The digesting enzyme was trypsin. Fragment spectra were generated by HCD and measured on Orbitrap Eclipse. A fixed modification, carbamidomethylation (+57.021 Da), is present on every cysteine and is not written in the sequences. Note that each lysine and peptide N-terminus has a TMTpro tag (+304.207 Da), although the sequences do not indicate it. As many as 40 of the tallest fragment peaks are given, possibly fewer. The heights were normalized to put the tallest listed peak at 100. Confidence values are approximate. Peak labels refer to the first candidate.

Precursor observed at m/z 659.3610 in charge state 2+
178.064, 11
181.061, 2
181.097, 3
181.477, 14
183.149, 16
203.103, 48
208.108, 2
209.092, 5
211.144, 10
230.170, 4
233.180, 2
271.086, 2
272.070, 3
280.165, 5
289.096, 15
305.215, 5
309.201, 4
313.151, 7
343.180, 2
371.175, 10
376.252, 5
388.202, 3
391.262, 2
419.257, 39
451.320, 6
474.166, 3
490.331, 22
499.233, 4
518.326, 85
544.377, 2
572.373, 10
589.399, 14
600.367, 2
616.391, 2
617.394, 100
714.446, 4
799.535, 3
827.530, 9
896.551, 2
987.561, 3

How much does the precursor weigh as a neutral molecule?
1316.707 Da. Working: subtract the proton mass 1.00728 from the m/z, then multiply by 2.

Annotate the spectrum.
y2 203.103, b1 419.257, b2 518.326, b3 617.394, b4 714.446, b5 827.530, b6 987.561, y3-H2O 313.151, y4-NH3 474.166, b3-NH3 600.367, a1 391.262, a2 490.331, a3 589.399, a5 799.535, int. PI-CO 183.149, int. PI 211.144, int. CQ 289.096, int. PIC 371.175, int. PICQ 499.233, whole tag 305.215

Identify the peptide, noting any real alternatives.
NVVPICQPS
Confidence: 0.99

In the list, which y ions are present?
y2.

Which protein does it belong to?
Glycerol-3-phosphate dehydrogenase, mitochondrial (Gpd2, Q64521, Mus musculus), residues 304 to 312.

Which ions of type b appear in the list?
b1, b2, b3, b4, b5 and b6.

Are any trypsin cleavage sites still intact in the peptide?
None were missed.